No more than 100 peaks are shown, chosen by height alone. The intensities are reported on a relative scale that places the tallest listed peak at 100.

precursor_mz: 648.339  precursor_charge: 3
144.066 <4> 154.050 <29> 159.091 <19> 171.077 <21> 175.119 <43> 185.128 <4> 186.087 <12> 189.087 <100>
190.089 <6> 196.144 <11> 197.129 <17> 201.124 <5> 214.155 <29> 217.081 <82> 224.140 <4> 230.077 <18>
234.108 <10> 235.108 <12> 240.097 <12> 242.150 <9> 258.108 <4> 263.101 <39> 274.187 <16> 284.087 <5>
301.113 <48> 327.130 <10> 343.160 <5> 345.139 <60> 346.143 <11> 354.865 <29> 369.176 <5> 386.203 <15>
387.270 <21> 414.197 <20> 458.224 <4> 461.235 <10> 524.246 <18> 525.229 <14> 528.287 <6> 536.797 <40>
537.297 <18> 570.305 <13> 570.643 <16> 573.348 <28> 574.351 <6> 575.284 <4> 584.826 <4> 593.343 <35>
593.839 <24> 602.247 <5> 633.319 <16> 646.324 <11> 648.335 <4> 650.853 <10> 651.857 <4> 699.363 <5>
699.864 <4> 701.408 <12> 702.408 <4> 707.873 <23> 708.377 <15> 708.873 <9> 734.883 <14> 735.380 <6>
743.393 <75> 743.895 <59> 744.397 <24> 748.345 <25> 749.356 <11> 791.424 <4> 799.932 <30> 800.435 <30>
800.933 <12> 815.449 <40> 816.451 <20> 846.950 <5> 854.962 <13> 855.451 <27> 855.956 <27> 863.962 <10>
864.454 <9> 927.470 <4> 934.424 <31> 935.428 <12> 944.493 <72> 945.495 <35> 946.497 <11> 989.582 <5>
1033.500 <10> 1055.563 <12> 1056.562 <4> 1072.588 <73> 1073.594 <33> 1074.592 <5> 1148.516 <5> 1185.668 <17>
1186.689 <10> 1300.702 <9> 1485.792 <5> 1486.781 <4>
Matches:
#1 SEQIANDIKENQWLVR: near certain
Modified residues: none | Formula: C84H135N25O28 | Calculated monoisotopic mass: 1941.9908 Da | Explained intensity: 76% | Cleavages seen: 14 of 15 | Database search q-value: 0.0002
Peaks accounted for:
- a2+, 189.087
- b2+, 217.081
- y12++, 743.393
- y8+, 1072.588
- y7+, 944.493
- b3+, 345.139
- y12++ isotope, 743.895
- internal AND, 301.113
- y1+, 175.119
- y8++, 536.797
- y6+, 815.449
- y7+ isotope, 945.495
- y9++, 593.343
- y8+ isotope, 1073.594
- y13++ isotope, 800.435
- y13++, 799.932
- internal QI-CO, 214.155
- y4+, 573.348
- y14-NH3++, 855.451
- y14-NH3++ isotope, 855.956
- y12++ 2nd isotope, 744.397
- y9++ isotope, 593.839
- y11++, 707.873
- y3+, 387.270
- internal IAND, 414.197
- y6+ isotope, 816.451
- imm(W), 159.091
- internal ND, 230.077
- y8++ isotope, 537.297
- y9+, 1185.668
- y2+, 274.187
- y11++ isotope, 708.377
- y12-NH3++, 734.883
- y14-H2O++, 854.962
- internal EQ-H2O, 240.097
- internal AN, 186.087
- y5+, 701.408
- y8-NH3+, 1055.563
- y13++ 2nd isotope, 800.933
- b3+ isotope, 346.143
- y7+ 2nd isotope, 946.497
- b3-H2O+, 327.130
- y14++, 863.962
- y10++, 650.853
- internal QI, 242.150
- y10+, 1300.702
- y11++ 2nd isotope, 708.873
- a2+ isotope, 190.089
- y12-NH3++ isotope, 735.380
- y4+ isotope, 574.351
- y8-NH3++, 528.287
- internal NDI, 343.160
- y8+ 2nd isotope, 1074.592
- y12+, 1485.792
- y11-NH3++, 699.363
- y13-NH3++, 791.424
- y11-NH3++ isotope, 699.864
- internal EQ, 258.108
- b4+, 458.224
- internal IA, 185.128
- y8-NH3+ isotope, 1056.562
- y7-NH3+, 927.470
- y9-NH3++, 584.826
- precursor+++, 648.335
- y5+ isotope, 702.408

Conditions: The biological material was derived from Saccharomyces cerevisiae. Recorded for this sample: strain: BY4741; material: cells; genotype: ARD1-protein A tagged; treatment: bait Ard1p (NatA); extract: IgG affinity purification of translating ribosomes (sel-TRAP). Protease used: trypsin. Instrument: Q Exactive (fragmentation by HCD).